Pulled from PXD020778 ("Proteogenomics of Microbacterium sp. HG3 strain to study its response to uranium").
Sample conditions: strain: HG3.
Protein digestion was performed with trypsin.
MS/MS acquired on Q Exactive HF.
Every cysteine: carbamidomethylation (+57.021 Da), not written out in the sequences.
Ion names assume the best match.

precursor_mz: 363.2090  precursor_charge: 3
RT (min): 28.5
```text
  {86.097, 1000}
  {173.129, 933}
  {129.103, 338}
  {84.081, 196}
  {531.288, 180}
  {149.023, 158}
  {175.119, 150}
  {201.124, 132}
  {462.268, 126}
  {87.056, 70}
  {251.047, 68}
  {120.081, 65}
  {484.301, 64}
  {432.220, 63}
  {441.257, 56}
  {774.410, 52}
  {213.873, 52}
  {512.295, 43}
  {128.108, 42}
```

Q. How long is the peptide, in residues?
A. Residues: 9.

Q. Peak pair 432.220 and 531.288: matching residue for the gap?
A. Spacing 99.068 -> valine (V), residue mass 99.068.

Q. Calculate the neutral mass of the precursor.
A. 1086.605 Da. Working: subtract the proton mass 1.00728 from the m/z, then multiply by 3.

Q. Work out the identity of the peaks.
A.
| m/z | ion |
|---|---|
| 175.119 | y1 +R |
| 432.220 | y3 +QE |
| 531.288 | y4 +V |
| 774.410 | y6 +DK |
| 201.124 | b2 +SI |
| 173.129 | a2 |
| 84.081 | Imm-K-NH3 |
| 86.097 | Imm-L/I |

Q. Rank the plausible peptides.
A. SILDKVQER
Confidence in the match: confident

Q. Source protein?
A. Type III polyketide synthase (NMQ05_07035, A0ACD4B9F7, Microbacterium maritypicum), residues 309 to 317; number of other genes with the same peptide: 3.

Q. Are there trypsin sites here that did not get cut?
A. 1 found, after K5.

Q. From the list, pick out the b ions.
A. b2.